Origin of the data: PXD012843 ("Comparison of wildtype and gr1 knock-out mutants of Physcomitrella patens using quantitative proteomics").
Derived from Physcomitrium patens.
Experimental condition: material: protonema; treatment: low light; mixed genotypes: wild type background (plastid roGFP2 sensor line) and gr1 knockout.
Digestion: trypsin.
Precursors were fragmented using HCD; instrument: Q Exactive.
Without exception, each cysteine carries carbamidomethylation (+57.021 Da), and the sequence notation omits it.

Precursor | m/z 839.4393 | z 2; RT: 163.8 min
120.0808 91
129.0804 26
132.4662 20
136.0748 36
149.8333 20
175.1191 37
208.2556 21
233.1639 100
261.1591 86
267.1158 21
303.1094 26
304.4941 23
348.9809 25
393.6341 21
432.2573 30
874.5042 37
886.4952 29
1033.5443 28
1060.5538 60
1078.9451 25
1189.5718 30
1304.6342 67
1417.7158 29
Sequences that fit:
1. LFLDEGETVIETVGR, good
Elemental formula: C74H120N18O26; Precursor error: +1.2 ppm; Cleavages seen: 6 of 14; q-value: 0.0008; Protein: C-terminal processing peptidase (LOC112293376, A0A7I4B386); Species: Physcomitrium patens; Measured neutral mass: 1676.864 Da
Assigned peaks: a2 at 233.1639; imm(F) at 120.0808; b2 at 261.1591; y12 at 1304.6342; y10 at 1060.5538; y1 at 175.1191; y8 at 874.5042; y4 at 432.2573; y13 at 1417.7158